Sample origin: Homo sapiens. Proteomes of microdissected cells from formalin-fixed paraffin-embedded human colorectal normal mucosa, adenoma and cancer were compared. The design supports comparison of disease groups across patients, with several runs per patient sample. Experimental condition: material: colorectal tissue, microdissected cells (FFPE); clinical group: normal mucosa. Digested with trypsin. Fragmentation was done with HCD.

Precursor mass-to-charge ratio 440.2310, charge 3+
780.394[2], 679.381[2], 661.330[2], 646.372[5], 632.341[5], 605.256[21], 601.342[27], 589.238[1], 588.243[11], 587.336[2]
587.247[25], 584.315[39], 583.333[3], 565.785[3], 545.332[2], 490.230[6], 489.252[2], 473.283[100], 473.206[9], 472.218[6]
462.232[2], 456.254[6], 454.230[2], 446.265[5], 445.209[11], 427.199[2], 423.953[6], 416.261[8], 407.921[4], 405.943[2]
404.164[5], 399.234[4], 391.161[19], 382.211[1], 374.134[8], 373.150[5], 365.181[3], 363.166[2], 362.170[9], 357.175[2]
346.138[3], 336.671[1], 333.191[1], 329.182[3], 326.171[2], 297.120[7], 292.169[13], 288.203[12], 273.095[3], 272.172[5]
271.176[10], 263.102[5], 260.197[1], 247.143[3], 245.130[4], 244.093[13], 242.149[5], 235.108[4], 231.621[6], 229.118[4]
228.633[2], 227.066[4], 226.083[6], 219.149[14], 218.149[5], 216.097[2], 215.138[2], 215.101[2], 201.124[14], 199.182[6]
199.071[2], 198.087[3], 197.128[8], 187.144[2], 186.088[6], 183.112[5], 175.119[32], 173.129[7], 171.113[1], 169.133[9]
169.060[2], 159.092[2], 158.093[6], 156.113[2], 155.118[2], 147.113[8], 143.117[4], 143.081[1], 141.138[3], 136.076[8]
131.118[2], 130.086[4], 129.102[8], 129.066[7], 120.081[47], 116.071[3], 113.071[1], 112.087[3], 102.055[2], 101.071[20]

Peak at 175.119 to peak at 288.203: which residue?
That is a gap of 113.084, so it matches leucine or isoleucine (L/I) (residue mass 113.084).

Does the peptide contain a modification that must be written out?
Negative.

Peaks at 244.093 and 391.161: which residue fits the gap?
Gap: 147.068 | Match: phenylalanine (F) | Residue mass: 147.068

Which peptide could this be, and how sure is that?
* QDFVDLQGQLR | 0.99

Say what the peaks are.
a1 101.07 | imm(R-NH3) 112.09 | imm(F) 120.08 | y1-NH3 158.09 | y1 175.12 | internal-QG 186.09 | internal-DL-CO 201.12 | internal-VD 215.10 | a2 216.10 | internal-FV-CO 219.15 | b2-H2O 226.08 | b2-NH3 227.07 | y4-NH3^2+ 228.63 | internal-DL 229.12 | internal-DF-CO 235.11 | internal-LQ 242.15 | b2 244.09 | internal-FV 247.14 | internal-DF 263.10 | y2-NH3 271.18 | y2 288.20 | internal-DLQ 357.18 | internal-DFV 362.17 | a3 363.17 | b3-H2O 373.15 | b3-NH3 374.13 | b3 391.16 | y3-NH3 399.23 | y3 416.26 | y4-NH3 456.25 | a4 462.23 | b4-H2O 472.22 | b4-NH3 473.21 | y4 473.28 | b4 490.23 | y5-NH3 584.32 | b5-H2O 587.25 | y5 601.34 | b5 605.26

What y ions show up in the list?
y1, y2, y3, y4 and y5.